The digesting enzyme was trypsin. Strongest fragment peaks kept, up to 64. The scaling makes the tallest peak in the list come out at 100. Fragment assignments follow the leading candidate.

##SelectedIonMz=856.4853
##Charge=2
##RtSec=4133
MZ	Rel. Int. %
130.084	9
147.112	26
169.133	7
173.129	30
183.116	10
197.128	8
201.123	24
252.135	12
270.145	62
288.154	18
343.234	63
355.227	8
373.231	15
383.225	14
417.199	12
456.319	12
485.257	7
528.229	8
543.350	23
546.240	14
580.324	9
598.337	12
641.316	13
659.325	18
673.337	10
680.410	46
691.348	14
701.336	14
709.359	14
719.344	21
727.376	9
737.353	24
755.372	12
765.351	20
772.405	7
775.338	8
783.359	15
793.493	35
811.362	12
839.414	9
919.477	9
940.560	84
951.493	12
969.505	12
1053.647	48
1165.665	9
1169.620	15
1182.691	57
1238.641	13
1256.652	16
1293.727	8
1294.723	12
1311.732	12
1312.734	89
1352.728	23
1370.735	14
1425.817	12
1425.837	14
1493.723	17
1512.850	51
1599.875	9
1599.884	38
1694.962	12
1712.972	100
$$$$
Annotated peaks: 130.084 y1-NH3+, 147.112 y1+, 169.133 int PV-CO, 173.129 a2+, 183.116 b2-H2O+, 197.128 int PV, 201.123 b2+, 270.145 b3-H2O+, 288.154 b3+, 343.234 y3+, 383.225 b4-H2O+, 417.199 int SSIE, 456.319 y4+, 485.257 int IEEI, 543.350 y5+, 641.316 b6-H2O+, 659.325 b6+, 680.410 y6+, 772.405 b7+, 793.493 y7+, 919.477 b8+, 940.560 y8+, 1053.647 y9+, 1165.665 y10-NH3+, 1169.620 b10+, 1182.691 y10+, 1238.641 b11-H2O+, 1256.652 b11+, 1293.727 y11-H2O+, 1294.723 y11-H2O+ isotope, 1311.732 y11+
Interpretation: ISSIEEIFLHSLPVK, 0.99
Formula: C80H130N18O23
Calculated monoisotopic mass: 1710.9556 Da
Precursor error: +0.2 ppm
Matched intensity: 52%
Backbone bonds with an ion: 12 of 14
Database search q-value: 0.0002
Precursor neutral mass: 1710.956 Da